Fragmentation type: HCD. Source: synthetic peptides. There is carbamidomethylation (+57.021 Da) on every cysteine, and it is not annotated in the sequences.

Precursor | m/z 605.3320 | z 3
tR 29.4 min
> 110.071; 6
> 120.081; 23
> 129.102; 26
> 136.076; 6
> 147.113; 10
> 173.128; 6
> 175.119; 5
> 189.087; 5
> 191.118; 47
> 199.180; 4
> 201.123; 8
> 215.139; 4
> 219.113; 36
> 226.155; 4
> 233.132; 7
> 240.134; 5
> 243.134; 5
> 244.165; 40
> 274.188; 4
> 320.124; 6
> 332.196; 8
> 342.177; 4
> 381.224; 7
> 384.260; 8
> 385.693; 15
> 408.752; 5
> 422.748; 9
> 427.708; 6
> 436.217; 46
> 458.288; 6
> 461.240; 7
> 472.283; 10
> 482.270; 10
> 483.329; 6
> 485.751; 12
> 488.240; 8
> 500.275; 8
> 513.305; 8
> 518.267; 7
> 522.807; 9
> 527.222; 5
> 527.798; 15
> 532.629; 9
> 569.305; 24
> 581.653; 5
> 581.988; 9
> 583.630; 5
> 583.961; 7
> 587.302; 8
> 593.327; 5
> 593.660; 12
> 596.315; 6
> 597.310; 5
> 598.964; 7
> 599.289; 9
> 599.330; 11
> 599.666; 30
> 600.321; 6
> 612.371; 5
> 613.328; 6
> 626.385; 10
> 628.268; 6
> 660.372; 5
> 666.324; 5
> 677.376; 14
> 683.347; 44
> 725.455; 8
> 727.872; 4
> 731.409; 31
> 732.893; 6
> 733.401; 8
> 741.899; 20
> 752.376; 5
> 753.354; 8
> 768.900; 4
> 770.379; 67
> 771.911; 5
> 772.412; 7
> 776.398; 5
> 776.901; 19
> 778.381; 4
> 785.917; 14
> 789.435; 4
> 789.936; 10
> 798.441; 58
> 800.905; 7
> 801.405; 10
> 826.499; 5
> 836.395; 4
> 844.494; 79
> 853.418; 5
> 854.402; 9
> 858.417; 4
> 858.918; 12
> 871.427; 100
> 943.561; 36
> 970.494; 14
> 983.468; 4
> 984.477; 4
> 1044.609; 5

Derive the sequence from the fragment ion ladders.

Since the precursor at m/z 605.3320 has charge 3+, its neutral mass is 1812.974 Da.

We read the y series from the C-terminus, starting from water plus a proton (19.018):
y1 147.113: +128.095 = K
y2 244.165: +97.052 = P
y3 381.224: +137.059 = H
y4 482.270: +101.046 = T
y5 569.305: +87.035 = S
y6 683.347: +114.042 = N
y7 770.379: +87.032 = S
y8 871.427: +101.048 = T
y9 970.494: +99.067 = V
From the last y ion up to MH+: 843.49 = an unassigned stretch

Beginning at a proton (1.007), read the b ions from the N-terminus:
b2 219.113: +218.106 = a gap, perhaps A + F
b3 332.196: +113.083 = L/I
b4 461.240: +129.044 = E
b6 660.372: +199.132 = a gap, perhaps A + K
b7 731.409: +71.037 = A
b8 844.494: +113.085 = L/I
b9 943.561: +99.067 = V
b10 1044.609: +101.048 = T

Partial sequence: [218.106]LE[199.132]ALVTSNSTHPK. I and L are not distinguished.

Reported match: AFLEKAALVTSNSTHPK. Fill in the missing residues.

Gap 218.106 -> AF (218.106)
Gap 199.132 -> KA (199.132)
Its calculated mass is 1812.973 Da, and the precursor gives 1812.974.

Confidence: near certain, 99%
Fragment annotation:
- Imm-H, 110.07
- Imm-F, 120.08
- y(1)-H2O, 129.10
- y(1), 147.11
- VT-CO internal, 173.13
- TS internal, 189.09
- y(3) 2+, 191.12
- VT internal, 201.12
- LE-CO internal, 215.14
- b(2), 219.11
- y(2)-H2O, 226.16
- LE internal, 243.13
- y(2), 244.17
- b(3), 332.20
- y(6) 2+, 342.18
- y(3), 381.22
- KAAL internal, 384.26
- y(7) 2+, 385.69
- b(8) 2+, 422.75
- y(8)-NH3 2+, 427.71
- y(8) 2+, 436.22
- b(4), 461.24
- b(9) 2+, 472.28
- y(4), 482.27
- y(9) 2+, 485.75
- b(10) 2+, 522.81
- y(15) 3+, 532.63
- y(5), 569.31
- y(16) 3+, 581.65
- y(16) 3+ M+1, 581.99
- p-H2O 3+, 599.33
- y(12) 2+, 613.33
- b(6), 660.37
- y(6)-NH3, 666.32
- y(13) 2+, 677.38
- y(6), 683.35
- b(7), 731.41
- y(14)-H2O 2+, 732.89
- y(14)-H2O 2+ M+1, 733.40
- y(14) 2+, 741.90
- y(7)-H2O, 752.38
- y(7)-NH3, 753.35
- y(7), 770.38
- b(15) 2+, 785.92
- y(15)-H2O 2+, 789.44
- y(15) 2+, 798.44
- b(8), 844.49
- y(8)-H2O, 853.42
- y(8)-NH3, 854.40
- y(8), 871.43
- b(9), 943.56
- y(9), 970.49
- b(10), 1044.61